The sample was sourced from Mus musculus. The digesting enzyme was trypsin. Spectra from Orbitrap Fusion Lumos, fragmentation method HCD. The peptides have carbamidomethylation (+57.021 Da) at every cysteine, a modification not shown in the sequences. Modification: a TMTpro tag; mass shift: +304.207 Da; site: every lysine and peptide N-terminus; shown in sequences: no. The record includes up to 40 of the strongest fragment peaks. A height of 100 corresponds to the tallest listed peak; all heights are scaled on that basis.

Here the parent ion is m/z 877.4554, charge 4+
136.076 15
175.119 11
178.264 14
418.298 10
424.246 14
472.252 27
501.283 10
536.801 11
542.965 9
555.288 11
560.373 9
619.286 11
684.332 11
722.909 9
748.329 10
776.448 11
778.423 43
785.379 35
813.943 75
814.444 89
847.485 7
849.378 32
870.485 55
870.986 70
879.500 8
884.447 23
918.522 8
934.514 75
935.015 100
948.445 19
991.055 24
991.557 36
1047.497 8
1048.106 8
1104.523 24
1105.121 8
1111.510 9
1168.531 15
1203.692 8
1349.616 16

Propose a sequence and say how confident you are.
LAASEAATAISHQAIQILGGMGYVTEM[+15.9949]PAER (confidence 99%)

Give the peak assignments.
175.119 = y1+, 472.252 = y4+, 619.286 = y5+, 748.329 = y6+, 849.378 = y7+, 948.445 = y8+, 1111.510 = y9+, 1168.531 = y10+, 418.298 = b1+, 560.373 = b3+, 776.448 = b5+, 847.485 = b6+, 918.522 = b7+, 1203.692 = b10+, 778.423 = b13++, 813.943 = b14++, 870.485 = b15++, 934.514 = b16++, 991.055 = b17++, 555.288 = y5-CH4SO+, 684.332 = y6-CH4SO+, 785.379 = y7-CH4SO+, 884.447 = y8-CH4SO+, 1349.616 = y13-CH4SO+, 136.076 = imm(Y), 814.444 = b14++ isotope, 870.986 = b15++ isotope, 935.015 = b16++ isotope, 991.557 = b17++ isotope

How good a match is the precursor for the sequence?
+1.6 ppm, based on a calculated m/z of 877.4540.

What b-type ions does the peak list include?
b1, b3, b5, b6, b7, b10, b13, b14, b15, b16 and b17.

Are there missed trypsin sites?
No missed cleavages.

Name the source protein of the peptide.
Short-chain specific acyl-CoA dehydrogenase, mitochondrial (Acads, Q07417), residues 350 to 380.